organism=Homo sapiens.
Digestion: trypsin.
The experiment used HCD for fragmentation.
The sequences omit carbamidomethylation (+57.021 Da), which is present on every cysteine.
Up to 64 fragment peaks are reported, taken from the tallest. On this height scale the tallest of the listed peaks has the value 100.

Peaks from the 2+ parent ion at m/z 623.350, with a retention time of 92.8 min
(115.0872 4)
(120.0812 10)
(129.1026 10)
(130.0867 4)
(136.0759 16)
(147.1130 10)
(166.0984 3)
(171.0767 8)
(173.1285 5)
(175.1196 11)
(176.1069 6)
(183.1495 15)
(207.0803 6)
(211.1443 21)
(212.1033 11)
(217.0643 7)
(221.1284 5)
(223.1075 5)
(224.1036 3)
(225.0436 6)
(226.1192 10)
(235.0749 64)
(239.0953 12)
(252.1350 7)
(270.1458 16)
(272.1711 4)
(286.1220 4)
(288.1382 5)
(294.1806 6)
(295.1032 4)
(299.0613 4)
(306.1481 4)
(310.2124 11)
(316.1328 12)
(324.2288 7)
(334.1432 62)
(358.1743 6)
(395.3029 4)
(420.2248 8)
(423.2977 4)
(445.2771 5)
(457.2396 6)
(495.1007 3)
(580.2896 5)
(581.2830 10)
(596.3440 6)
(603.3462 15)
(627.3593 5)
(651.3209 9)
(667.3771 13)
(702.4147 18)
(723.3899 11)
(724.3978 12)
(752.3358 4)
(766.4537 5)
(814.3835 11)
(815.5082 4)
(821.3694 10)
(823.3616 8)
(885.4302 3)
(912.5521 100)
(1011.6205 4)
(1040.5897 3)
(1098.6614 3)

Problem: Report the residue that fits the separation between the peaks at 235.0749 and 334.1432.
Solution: It works out to 99.0683, which fits valine (V) (residue mass 99.0684).

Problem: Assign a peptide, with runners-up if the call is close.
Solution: M[+15.9949]SVPIVSAQAVK (prob. 99%)

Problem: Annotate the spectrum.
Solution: y1-18 at 129.10, y1-17 at 130.09, y1 at 147.11, b2-64 at 171.08, internal PI-28 at 183.15, a2 at 207.08, internal PI at 211.14, b2-18 at 217.06, b2 at 235.07, b3-64 at 270.15, a3 at 306.15, internal VPI at 310.21, b3-18 at 316.13, b3 at 334.14, internal SAQA at 358.17, y4 at 445.28, internal PIVSAQ at 596.34, y6 at 603.35, y7 at 702.41, y9 at 912.55, y10 at 1011.62, y11 at 1098.66
Looks chimeric with: YRPYDGAASAYAQNYR, charge 3, m/z 622.62; its peaks: y1 at 175.12, b4 at 580.29, y5 at 651.32, b6 at 752.34, y6 at 814.38